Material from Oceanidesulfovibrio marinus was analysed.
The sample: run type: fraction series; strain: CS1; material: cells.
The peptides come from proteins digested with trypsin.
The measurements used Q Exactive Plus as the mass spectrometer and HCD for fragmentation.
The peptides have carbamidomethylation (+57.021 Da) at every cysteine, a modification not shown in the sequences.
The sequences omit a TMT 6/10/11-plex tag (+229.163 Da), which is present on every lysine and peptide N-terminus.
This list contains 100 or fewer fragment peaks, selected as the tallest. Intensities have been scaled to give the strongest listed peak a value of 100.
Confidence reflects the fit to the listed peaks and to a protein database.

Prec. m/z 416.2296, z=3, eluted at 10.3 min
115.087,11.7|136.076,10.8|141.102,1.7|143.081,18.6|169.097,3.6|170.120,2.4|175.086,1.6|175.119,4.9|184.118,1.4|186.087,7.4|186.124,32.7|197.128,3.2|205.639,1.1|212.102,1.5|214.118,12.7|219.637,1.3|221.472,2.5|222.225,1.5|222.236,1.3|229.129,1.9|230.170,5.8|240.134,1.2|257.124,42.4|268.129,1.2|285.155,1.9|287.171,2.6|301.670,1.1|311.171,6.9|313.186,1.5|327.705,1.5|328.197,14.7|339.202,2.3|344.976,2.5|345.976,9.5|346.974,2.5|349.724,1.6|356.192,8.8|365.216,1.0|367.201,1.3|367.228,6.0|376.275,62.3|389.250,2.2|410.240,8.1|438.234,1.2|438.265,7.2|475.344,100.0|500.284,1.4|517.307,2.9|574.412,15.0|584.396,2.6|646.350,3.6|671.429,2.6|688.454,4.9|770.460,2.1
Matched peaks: y1 at 175.12; y3 at 389.25; y4 at 517.31; y5 at 646.35; b1 at 367.23; b1²⁺ at 184.12; b2 at 438.27; b2²⁺ at 219.64; y3-H2O²⁺ at 186.12; y4-NH3 at 500.28; immonium Y at 136.08; intact tag at 230.17
Likeliest peptide: HAYEQTLR (99%)
Modifications: only the fixed ones | Monoisotopic mass: 1245.6669 Da | Error: +0.1 ppm | Share of listed intensity explained: 18% | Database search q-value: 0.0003